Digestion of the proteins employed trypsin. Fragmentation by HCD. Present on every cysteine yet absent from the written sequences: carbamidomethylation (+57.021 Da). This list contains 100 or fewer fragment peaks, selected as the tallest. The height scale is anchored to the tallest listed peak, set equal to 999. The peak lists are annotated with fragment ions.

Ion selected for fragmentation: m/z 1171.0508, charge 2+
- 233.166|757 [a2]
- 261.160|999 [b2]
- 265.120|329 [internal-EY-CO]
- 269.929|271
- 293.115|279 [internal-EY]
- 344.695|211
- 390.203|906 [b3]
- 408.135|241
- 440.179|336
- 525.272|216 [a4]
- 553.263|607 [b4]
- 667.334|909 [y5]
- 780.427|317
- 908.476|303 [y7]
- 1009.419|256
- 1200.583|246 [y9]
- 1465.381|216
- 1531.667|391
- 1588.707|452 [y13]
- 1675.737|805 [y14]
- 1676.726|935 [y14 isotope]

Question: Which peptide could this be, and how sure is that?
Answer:
1. LFEYISGSDEYEQIYEDIK (confidence 99%)

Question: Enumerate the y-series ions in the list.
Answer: y5, y7, y9, y13 and y14.

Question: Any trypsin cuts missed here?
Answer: Zero missed sites.

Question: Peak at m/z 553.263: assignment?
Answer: The peak at m/z 553.263 is b4: the first 4 residues (LFEY), charge 1+.